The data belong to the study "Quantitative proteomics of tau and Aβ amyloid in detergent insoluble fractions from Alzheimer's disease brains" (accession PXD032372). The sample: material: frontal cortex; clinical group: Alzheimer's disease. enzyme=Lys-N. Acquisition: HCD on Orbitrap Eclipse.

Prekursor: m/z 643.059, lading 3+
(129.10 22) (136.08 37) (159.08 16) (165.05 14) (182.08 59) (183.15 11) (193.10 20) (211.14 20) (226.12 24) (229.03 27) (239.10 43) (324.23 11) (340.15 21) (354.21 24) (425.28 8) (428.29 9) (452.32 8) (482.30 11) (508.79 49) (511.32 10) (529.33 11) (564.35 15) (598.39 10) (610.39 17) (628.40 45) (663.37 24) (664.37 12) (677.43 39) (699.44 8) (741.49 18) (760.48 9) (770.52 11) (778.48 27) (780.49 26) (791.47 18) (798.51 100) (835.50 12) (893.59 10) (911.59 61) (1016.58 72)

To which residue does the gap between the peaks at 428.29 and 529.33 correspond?
Observed 101.04, residue mass 101.05, matched to threonine (T).

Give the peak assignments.
mz,ion
182.08,y1+ +Y
239.10,y2+ +G
340.15,y3+ +T
663.37,y6+ +PII
791.47,y7+ +K
1016.58,y9+ +PQ
508.79,y9++
428.29,b4+
529.33,b5+ +T
628.40,b6+ +V
741.49,b7+ +L
798.51,b8+ +G
911.59,b9+ +I
511.32,b5-H2O+
610.39,b6-H2O+
780.49,b8-H2O+
893.59,b9-H2O+
770.52,a8+
159.08,internal TG
183.15,internal IP-CO
211.14,internal IP
226.12,internal PQ
324.23,internal PII
354.21,internal PQK
425.28,internal PIIT
452.32,internal KPII
482.30,internal PIITG
564.35,internal PQKPI
677.43,internal PQKPII
136.08,imm Y

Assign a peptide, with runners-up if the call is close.
KSLVTVLGIPQKPIITGY - 0.99

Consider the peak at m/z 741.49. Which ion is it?
The ion b7+ accounts for m/z 741.49: the first 7 residues (KSLVTVL), charge 1+.

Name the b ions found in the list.
b4, b5, b6, b7, b8 and b9.

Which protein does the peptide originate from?
Cell adhesion molecule 3 (CADM3, Q8N126), residues 121 to 138.